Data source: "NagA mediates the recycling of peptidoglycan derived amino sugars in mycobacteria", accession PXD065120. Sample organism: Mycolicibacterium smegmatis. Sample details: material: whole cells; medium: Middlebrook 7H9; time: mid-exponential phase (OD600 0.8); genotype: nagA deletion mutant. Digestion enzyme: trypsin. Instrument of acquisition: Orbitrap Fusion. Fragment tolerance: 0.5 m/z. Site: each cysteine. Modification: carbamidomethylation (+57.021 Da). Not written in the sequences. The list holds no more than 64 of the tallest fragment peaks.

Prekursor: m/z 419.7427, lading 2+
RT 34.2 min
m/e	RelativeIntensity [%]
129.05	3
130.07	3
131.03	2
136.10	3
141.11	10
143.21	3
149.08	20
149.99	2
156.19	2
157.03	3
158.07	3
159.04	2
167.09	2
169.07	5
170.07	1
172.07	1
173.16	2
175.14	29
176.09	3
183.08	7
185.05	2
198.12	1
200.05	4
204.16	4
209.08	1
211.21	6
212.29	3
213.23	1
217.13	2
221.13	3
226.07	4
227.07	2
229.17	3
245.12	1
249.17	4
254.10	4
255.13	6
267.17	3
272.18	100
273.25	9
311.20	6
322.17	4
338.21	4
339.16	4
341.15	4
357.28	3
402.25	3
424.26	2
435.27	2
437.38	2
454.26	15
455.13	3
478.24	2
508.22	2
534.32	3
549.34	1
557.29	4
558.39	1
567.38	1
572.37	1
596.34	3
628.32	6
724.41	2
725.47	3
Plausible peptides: {"LPAGIDPR": 0.99}
Modifications: none
Molecular formula: C37H63N11O11
Monoisotopic mass: 837.4709 Da
Mass error: -0.0 ppm
Precursor neutral mass: 837.471 Da
Interpreted peaks:
158.07  y1-NH3
175.14  y1
183.08  a2
211.21  b2
255.13  y2-NH3
272.18  y2
311.20  a4
339.16  b4
424.26  a5
557.29  y5
558.39  y5 iso1
628.32  y6
725.47  y7